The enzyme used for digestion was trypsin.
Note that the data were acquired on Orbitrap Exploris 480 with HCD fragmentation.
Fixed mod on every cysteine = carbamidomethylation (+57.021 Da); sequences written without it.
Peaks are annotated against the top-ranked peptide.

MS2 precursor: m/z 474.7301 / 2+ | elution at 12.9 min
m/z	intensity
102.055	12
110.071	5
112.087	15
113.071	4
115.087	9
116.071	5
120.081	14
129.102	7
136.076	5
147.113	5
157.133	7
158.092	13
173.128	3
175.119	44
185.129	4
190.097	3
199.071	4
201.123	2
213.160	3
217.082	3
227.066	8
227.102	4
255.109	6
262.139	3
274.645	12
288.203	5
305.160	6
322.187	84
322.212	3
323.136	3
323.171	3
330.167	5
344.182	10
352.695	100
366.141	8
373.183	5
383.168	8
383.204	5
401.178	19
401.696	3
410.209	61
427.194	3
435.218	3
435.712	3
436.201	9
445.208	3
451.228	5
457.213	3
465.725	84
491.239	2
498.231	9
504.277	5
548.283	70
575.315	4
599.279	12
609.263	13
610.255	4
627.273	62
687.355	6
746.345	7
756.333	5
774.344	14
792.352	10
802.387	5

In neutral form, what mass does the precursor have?
947.446 Da. Working: subtract the proton mass 1.00728 from the m/z, then multiply by 2.

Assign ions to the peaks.
  352.695 y5^2+
  465.725 p-H2O^2+
  322.187 y2
  548.283 y4
  627.273 b5
  410.209 y6^2+
  175.119 y1
  401.178 b3
  112.087 imm. R-NH3
  774.344 b6
  120.081 imm. F
  158.092 y1-NH3
  609.263 b5-H2O
  102.055 a1
  599.279 a5
  274.645 y4^2+
  344.182 y5-NH3^2+
  498.231 b4
  383.168 b3-H2O
  227.066 b2-H2O
  746.345 a6
  305.160 y2-NH3
  687.355 y5-NH3
  451.228 y3
  802.387 y6-NH3
  756.333 b6-H2O
  383.204 internal RPE
  373.183 a3
  227.102 internal PE
  217.082 a2
  401.696 y6-NH3^2+

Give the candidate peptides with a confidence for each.
1. EDRPEFR (near certain)

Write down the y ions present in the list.
y1, y2, y3, y4, y5 and y6.

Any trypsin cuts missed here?
It has none.